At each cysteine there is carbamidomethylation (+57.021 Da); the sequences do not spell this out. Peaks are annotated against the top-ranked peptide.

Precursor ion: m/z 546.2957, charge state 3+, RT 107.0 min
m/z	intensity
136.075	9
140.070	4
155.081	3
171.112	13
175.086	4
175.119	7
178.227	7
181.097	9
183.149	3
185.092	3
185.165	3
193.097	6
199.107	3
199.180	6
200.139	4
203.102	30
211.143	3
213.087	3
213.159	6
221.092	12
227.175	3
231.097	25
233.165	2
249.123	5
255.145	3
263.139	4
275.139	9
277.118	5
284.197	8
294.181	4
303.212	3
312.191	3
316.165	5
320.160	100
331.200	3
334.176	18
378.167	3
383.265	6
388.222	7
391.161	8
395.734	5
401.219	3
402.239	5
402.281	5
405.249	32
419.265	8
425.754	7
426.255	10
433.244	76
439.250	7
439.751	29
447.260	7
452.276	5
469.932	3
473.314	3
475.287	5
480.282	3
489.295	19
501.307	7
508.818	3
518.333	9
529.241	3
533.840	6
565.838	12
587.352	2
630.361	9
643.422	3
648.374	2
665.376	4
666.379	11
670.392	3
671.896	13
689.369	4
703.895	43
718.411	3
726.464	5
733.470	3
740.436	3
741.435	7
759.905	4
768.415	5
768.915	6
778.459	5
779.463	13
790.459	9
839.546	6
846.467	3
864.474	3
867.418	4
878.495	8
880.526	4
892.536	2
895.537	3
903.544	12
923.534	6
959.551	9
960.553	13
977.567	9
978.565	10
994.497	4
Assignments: 175.119 [y_1], 303.212 [y_2], 402.281 [y_3], 643.422 [y_5], 790.459 [y_6], 395.734 [y_6^2], 903.544 [y_7], 452.276 [y_7^2], 508.818 [y_8^2], 565.838 [y_9^2], 630.361 [y_10^2], 703.895 [y_11^2], 768.415 [y_12^2], 231.097 [b_2], 378.167 [b_3], 726.464 [y_6-CH4SO], 839.546 [y_7-CH4SO], 533.840 [y_9-CH4SO^2], 671.896 [y_11-CH4SO^2], 759.905 [y_12-NH3^2], 213.087 [b_2-H2O], 203.102 [a_2], 391.161 [int. FEN], 768.915 [y_12^2 iso1]
Likeliest peptide: TEFENIIM(+15.99)QLVKR (0.99)
Chemical formula: C72H121N19O22S
Matched intensity: 26%
Bonds covered: 11 of 12
Protein match: UDP-glucuronosyltransferase 2B10 (UGT2B10, P36537)
Location: 83-95
Protein's organism: Homo sapiens
Residues the ladder does not order: Q9-L10

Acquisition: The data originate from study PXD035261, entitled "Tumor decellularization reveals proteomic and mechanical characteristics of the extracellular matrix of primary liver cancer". Sample: Homo sapiens. The sample was digested using trypsin. Instrument and fragmentation method: Orbitrap Fusion Lumos, HCD.